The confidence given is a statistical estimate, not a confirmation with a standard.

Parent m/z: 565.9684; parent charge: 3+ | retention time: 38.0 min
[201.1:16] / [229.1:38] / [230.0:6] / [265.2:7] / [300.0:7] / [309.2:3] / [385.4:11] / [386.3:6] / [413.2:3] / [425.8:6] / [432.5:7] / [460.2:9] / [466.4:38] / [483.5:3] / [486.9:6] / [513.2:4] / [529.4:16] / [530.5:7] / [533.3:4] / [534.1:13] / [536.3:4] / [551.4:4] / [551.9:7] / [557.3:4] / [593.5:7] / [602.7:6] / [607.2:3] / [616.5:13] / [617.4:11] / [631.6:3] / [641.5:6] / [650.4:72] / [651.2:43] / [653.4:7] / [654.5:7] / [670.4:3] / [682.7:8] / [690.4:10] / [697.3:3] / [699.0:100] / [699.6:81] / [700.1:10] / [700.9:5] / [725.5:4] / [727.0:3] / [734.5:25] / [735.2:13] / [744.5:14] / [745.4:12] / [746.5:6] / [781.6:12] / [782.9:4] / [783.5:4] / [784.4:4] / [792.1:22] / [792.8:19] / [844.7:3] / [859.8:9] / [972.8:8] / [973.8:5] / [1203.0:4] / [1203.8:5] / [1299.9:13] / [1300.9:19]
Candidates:
#1 LDAPPTEIDKSPGSIR	0.99
Elemental formula: C73H122N20O26 | Calculated monoisotopic mass: 1694.8839 Da | Precursor mass error: -0.3 ppm | Share of listed intensity explained: 52% | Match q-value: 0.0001
Fragment annotation:
201.1	a2
229.1	b2
265.2	y5 2+
432.5	y4
466.4	y13 3+ or a5
486.9	y9 2+
529.4	y5
530.5	y5 iso1
551.4	y10 2+
616.5	y6
650.4	y12 2+
690.4	y13-H2O 2+ or y13-NH3 2+
699.0	y13 2+
734.5	y14 2+
744.5	y7
792.1	y15 2+
859.8	y8
972.8	y9
973.8	y9 iso1
1299.9	y12

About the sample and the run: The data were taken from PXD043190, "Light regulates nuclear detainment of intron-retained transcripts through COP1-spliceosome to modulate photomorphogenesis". Species: Arabidopsis thaliana. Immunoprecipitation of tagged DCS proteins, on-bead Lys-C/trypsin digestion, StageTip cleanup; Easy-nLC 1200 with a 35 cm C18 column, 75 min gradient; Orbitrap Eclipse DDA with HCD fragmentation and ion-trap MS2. Experimental condition: genotype: DCS4 overexpression (Flag tag); treatment: immunoprecipitation bait DCS4 (Flag tag). Protease used: trypsin. Fragmentation: HCD. Fragment masses are of low resolution, good to about 0.5 m/z.